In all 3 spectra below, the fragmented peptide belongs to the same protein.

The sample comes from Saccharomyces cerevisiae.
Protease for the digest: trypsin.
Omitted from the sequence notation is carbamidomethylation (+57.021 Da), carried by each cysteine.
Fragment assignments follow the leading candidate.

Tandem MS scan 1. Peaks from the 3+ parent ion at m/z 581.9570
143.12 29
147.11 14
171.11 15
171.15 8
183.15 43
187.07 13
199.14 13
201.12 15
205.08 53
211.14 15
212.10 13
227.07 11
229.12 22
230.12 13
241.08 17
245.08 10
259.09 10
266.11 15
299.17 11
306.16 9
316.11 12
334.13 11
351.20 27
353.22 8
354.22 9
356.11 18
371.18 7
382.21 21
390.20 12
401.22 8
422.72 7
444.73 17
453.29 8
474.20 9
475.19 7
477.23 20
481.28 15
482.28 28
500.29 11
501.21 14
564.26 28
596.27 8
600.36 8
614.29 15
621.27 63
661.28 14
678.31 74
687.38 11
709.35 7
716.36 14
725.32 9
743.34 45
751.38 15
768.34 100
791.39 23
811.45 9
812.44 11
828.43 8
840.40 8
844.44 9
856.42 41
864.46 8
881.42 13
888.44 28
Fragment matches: 147.11 [y1]; 390.20 [y4]; 477.23 [y5]; 564.26 [y6]; 678.31 [y7]; 791.39 [y8]; 888.44 [y9]; 444.73 [y9++]; 501.21 [b4]; 614.29 [b5]; 743.34 [b6]; 856.42 [b7]; 661.28 [y7-NH3]; 725.32 [b6-H2O]
Match: FSHELELPINSSGGEK
Probability: 99%
Could also be: none found

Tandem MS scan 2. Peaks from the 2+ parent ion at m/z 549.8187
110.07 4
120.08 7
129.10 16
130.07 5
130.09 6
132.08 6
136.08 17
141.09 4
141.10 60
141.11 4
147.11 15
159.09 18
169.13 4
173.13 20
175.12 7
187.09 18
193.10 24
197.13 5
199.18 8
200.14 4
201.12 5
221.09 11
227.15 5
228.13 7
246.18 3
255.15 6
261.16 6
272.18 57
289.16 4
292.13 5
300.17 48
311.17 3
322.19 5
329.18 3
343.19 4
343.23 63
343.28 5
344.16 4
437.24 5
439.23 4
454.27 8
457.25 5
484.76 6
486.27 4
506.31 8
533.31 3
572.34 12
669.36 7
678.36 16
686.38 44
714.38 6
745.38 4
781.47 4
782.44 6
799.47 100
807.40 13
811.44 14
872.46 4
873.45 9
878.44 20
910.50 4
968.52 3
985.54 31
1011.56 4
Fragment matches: 147.11 [y1]; 246.18 [y2]; 343.23 [y3]; 572.34 [y5]; 686.38 [y6]; 799.47 [y7]; 985.54 [y8]; 300.17 [b2]; 129.10 [y1-H2O]; 130.09 [y1-NH3]; 454.27 [y4-NH3]; 669.36 [y6-NH3]; 782.44 [y7-NH3]; 968.52 [y8-NH3]; 484.76 [y8-NH3++]; 272.18 [a2]; 169.13 [internal-PV-CO]; 197.13 [internal-PV]; 200.14 [internal-IN-CO]; 228.13 [internal-IN]; 311.17 [internal-INT-H2O]; 329.18 [internal-INT]; 344.16 [internal-NTQ]; 159.09 [imm(W)]
Match: IWINTQPVK
Probability: 99%
Could also be: none found

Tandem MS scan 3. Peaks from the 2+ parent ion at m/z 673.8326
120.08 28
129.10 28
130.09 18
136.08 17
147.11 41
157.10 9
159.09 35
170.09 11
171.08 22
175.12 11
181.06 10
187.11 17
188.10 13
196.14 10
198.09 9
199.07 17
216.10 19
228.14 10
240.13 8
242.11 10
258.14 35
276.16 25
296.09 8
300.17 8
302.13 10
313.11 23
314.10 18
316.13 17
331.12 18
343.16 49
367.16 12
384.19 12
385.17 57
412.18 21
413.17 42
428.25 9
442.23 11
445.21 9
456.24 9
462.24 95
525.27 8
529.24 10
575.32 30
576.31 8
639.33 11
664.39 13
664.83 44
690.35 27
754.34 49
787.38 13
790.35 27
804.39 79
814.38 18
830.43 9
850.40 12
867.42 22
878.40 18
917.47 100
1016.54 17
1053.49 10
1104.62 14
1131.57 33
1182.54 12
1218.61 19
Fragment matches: 147.11 [y1]; 276.16 [y2]; 462.24 [y3]; 575.32 [y4]; 690.35 [y5]; 804.39 [y6]; 917.47 [y7]; 1016.54 [y8]; 1131.57 [y9]; 1218.61 [y10]; 216.10 [b2]; 331.12 [b3]; 129.10 [y1-H2O]; 130.09 [y1-NH3]; 258.14 [y2-H2O]; 445.21 [y3-NH3]; 198.09 [b2-H2O]; 199.07 [b2-NH3]; 313.11 [b3-H2O]; 314.10 [b3-NH3]; 412.18 [b4-H2O]; 413.17 [b4-NH3]; 525.27 [b5-H2O]; 754.34 [b7-H2O]; 867.42 [b8-H2O]; 1053.49 [b9-H2O]; 1182.54 [b10-H2O]; 188.10 [a2]; 664.83 [precursor-H2O++]; 228.14 [internal-LN]; 300.17 [internal-IW]; 302.13 [internal-SDV]; 316.13 [internal-WE]; 343.16 [internal-LND]; 442.23 [internal-DVLN]; 456.24 [internal-LNDI]; 529.24 [internal-NDIW]; 159.09 [imm(W)]
Match: QSDVLNDIWEK
Probability: 99%
Could also be: none found

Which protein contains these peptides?
Nucleoporin NUP133 (NUP133, P36161).

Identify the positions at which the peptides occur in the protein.
FSHELELPINSSGGEK (192-207), QSDVLNDIWEK (606-616), IWINTQPVK (758-766).

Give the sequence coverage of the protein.
36 of 1157 residues covered (3%).